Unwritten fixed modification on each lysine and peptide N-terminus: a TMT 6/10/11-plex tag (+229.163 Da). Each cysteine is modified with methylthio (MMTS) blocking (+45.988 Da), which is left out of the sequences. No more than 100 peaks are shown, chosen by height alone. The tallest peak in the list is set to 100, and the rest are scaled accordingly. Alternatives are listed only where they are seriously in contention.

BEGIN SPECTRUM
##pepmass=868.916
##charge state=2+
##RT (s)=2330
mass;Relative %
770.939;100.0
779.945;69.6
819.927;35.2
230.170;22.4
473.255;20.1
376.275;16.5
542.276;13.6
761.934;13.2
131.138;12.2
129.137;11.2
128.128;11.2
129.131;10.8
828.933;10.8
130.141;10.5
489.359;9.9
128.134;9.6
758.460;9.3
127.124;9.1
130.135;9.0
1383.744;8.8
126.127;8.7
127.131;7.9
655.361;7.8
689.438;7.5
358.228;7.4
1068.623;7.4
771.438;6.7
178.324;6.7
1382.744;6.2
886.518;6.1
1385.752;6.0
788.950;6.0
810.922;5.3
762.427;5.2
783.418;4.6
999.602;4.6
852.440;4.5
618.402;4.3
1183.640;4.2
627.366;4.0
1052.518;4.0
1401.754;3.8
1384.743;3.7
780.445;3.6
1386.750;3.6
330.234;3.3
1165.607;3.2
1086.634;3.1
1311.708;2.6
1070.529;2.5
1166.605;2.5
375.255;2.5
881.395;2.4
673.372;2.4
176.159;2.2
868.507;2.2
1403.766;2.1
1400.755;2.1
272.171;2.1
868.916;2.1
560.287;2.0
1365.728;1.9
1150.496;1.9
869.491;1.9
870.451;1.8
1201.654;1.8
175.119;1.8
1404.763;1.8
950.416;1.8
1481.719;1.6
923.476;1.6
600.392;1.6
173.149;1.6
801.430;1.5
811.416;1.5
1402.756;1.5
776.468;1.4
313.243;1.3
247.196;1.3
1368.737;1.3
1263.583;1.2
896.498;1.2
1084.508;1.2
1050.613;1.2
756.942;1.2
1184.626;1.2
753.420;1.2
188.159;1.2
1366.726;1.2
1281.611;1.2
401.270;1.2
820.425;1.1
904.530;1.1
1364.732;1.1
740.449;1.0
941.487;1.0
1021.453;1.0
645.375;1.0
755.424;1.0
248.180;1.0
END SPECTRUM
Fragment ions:
376.275: y1 +K
489.359: y2 +L
618.402: y3 +E
689.438: y4 +A
358.228: b1 +Q
473.255: b2 +D
881.395: b5 +S(ph)IQ
600.392: y3-18
758.460: y5-98
886.518: y6-98
999.602: y7-98
542.276: b3-98
655.361: b4-98
783.418: b5-98
950.416: b6-98
1021.453: b7-98
1150.496: b8-98
1263.583: b9-98
330.234: a1
819.927: p-98^2+
868.916: p^2+
230.170: whole tag
126.127: reporter ion
127.124: reporter ion
127.131: reporter ion
128.128: reporter ion
128.134: reporter ion
129.131: reporter ion
129.137: reporter ion
130.135: reporter ion
130.141: reporter ion
131.138: reporter ion
820.425: p-98^2+ isotope
Peptide: QDS(ph)IQS(ph)AELK (confidence 99%)
Mods: phosphorylation on S3 and phosphorylation on S6
Chemical formula: C62[13C]8H121N15[15N]2O29P2
Monoisotopic mass: 1735.8200 Da
Explained intensity: 44%
Cleavages seen: 7 of 9
Order not shown by the fragments: S3-Q5

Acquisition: Sample origin: Mus musculus. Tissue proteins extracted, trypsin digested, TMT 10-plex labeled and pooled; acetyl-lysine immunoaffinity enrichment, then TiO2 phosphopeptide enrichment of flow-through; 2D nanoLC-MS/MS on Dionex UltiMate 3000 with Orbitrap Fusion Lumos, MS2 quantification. The sample: strain: C57BL/6J; material: quadriceps muscle; extract: TiO2 phosphopeptide enrichment (acetyl-lysine flow-through); sex: female; mixed groups: young, aged, aged + Corylin, pooled reference. Protease for the digest: trypsin. Mass spectrometer used: Orbitrap Fusion Lumos.